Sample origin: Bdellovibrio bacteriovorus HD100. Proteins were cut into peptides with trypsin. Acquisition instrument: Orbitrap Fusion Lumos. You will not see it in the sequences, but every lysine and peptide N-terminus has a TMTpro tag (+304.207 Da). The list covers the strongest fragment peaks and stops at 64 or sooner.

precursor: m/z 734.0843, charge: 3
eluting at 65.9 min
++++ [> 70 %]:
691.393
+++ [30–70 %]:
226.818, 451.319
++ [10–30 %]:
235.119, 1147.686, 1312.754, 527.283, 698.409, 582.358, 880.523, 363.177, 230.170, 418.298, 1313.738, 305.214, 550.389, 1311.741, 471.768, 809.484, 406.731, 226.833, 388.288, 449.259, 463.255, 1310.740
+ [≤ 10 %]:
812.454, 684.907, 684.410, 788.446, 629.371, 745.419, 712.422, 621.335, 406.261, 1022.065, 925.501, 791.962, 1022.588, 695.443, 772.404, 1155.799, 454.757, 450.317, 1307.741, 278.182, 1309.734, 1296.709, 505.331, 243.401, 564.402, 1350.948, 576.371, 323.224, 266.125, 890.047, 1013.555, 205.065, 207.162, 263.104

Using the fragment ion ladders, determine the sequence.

Since the precursor at m/z 734.0843 has charge 3+, its neutral mass is 2199.231 Da.

y ladder from the C-terminus, baseline water + proton = 19.018:
y1 451.319: +432.301 = K(+304.21)
y2 582.358: +131.039 = M
y3 695.443: +113.085 = L/I
y4 809.484: +114.041 = N
y5 880.523: +71.039 = A
y 1147.686: +267.163 = a gap (residues unknown)
From the last y ion up to MH+: 1052.55 = a gap (residues unknown)

In the b series, reading runs from the N-terminus and begins at a proton (1.007):
b1 418.298: +417.291 = L/I with the terminal +304.21
b2 505.331: +87.033 = S
b3 576.371: +71.040 = A
b4 691.393: +115.022 = D
b5 788.446: +97.053 = P
b6 925.501: +137.055 = H

Between the cleavages of b 925.501 and y 1147.686, by the precursor mass: 128.06 = Q

These singly charged ions give only part of the sequence: LSADPHQ(267.163 Da)ANLMK. I and L are not distinguished.

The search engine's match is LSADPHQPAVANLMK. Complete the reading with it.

Gap 267.163 -> PAV (267.158)
Calculated mass 2199.233 Da; observed 2199.231 Da.

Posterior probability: 99%
Fragment ions: 451.32: y1; 582.36: y2; 695.44: y3; 809.48: y4; 880.52: y5; 1147.69: y8; 418.30: b1; 505.33: b2; 576.37: b3; 691.39: b4; 788.45: b5; 925.50: b6; 463.26: b6^2; 527.28: b7^2; 363.18: int. PHQ; 305.21: tag ion